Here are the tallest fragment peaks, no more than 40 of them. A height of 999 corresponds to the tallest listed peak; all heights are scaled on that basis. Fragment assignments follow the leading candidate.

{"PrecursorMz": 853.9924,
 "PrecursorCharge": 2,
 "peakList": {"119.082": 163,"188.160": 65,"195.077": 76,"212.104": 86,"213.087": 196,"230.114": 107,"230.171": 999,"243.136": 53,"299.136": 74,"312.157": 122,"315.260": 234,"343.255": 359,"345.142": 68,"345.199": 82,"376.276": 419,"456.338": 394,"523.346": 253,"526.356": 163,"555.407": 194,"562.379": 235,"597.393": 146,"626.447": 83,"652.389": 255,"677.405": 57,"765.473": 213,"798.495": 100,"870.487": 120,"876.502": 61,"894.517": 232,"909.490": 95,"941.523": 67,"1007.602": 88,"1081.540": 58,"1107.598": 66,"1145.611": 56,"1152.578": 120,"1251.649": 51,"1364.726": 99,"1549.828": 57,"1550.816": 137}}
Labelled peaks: y1 +K[TMT6plex] = 376.276 | y3 +SV = 562.379 | y4 +D = 677.405 | y6 +TM = 909.490 | y8 +GD = 1081.540 | y9 +A = 1152.578 | y10 +V = 1251.649 | y11 +L = 1364.726 | b1 +[TMT6plex]-I = 343.255 | b2 +L = 456.338 | b3 +V = 555.407 | b4 +A = 626.447 | b6 +GD = 798.495 | b9 +TMD = 1145.611 | a1 = 315.260 | AGDT internal = 345.142 | intact tag = 230.171
Assignment: [TMT6plex]-ILVAGDTMDSVK[TMT6plex]
Assignment confidence: high
Other possibilities: none found
Formula: C69[13C]8H133N15[15N]2O23S | Calculated monoisotopic mass: 1705.9690 Da | Bonds covered: 8 of 11 | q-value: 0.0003 | From protein: AP-2 complex subunit alpha-2 (Ap2a2, P17427) | Position in protein: 154-165 | Observed mass: 1705.970 Da | Stretches of unproven order: G5-D6, T7-M8, S10-V11

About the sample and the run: Organism: Mus musculus. The sample: material: brain myelin; mixed conditions: wild type and FA2H knockout at 6, 13 and 17 months. Digestion protease: trypsin. Data acquired on LTQ Orbitrap Velos. The software merged each recognised isotope cluster into one peak at charge 1.